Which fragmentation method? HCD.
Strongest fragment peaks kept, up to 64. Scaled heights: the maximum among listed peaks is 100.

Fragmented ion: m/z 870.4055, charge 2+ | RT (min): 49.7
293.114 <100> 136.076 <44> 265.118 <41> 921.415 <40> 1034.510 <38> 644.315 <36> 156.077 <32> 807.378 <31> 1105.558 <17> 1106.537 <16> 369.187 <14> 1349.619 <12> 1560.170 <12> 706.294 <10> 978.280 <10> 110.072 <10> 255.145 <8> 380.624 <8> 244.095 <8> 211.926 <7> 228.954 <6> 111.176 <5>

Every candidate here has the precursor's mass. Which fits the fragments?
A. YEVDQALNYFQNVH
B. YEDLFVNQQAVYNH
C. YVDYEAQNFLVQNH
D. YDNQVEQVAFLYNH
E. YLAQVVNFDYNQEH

Answer: A (YEVDQALNYFQNVH).

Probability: 99%
Identified fragments:
y1 156.077
y2 255.145
y3 369.187
y5 644.315
y6 807.378
y7 921.415
y8 1034.510
y9 1105.558
b2 293.114
b6 706.294
a2 265.118
internal DQ 244.095
H immonium 110.072
Y immonium 136.076